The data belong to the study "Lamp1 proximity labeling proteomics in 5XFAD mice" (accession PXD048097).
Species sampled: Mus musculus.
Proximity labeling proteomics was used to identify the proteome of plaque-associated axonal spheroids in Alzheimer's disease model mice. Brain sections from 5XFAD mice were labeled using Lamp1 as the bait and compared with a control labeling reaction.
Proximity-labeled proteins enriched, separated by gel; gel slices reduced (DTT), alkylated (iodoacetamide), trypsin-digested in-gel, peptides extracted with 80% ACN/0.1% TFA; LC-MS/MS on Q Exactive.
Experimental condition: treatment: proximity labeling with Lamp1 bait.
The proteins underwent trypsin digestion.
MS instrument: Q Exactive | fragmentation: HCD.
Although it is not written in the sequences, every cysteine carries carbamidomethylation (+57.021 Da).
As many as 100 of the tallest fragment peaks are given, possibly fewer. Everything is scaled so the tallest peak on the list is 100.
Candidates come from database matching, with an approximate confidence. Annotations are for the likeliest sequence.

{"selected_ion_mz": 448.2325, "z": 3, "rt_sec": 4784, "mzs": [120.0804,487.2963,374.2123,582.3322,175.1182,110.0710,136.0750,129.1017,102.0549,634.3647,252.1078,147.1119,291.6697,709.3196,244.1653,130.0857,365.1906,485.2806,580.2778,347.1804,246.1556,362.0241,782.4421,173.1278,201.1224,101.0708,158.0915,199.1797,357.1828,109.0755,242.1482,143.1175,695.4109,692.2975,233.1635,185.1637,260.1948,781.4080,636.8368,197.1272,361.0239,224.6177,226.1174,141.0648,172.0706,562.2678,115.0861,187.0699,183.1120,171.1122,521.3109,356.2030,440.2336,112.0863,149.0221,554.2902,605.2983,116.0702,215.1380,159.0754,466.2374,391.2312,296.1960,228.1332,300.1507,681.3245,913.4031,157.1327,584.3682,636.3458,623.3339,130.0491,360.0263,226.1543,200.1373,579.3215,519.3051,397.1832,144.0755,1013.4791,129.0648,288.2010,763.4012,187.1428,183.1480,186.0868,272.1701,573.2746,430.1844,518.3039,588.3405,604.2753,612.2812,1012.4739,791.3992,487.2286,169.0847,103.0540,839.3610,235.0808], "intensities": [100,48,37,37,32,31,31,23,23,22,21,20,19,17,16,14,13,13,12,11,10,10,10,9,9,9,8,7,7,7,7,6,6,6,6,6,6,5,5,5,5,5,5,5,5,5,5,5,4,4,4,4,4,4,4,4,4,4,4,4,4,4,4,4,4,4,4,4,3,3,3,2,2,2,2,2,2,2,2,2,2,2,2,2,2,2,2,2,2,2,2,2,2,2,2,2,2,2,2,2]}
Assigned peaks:
- 175.1182: y1
- 246.1556: y2
- 374.2123: y3
- 487.2963: y4
- 634.3647: y5
- 763.4012: y6
- 252.1078: b2
- 365.1906: b3
- 466.2374: b4
- 580.2778: b5
- 709.3196: b6
- 158.0915: y1-NH3
- 356.2030: y3-H2O
- 357.1828: y3-NH3
- 235.0808: b2-NH3
- 347.1804: b3-H2O
- 224.6177: b4-H2O++
- 562.2678: b5-H2O
- 692.2975: b6-NH3
- 839.3610: b7-NH3
- 681.3245: a6
- 187.1428: internal LT-CO
- 197.1272: internal LT-H2O
- 200.1373: internal NL-CO
- 215.1380: internal LT
- 228.1332: internal NL
- 242.1482: internal LQ
- 101.0708: immonium Q
- 102.0549: immonium E
- 110.0710: immonium H
- 112.0863: immonium R-NH3
- 120.0804: immonium F
Possible sequences:
1. HNLTNEFLQAR [very high, 99%]
Mods: none; Formula: C58H91N19O18; Theoretical neutral mass: 1341.6789 Da; Error: -2.4 ppm; Intensity explained: 53%; Cleavages seen: 9 of 10; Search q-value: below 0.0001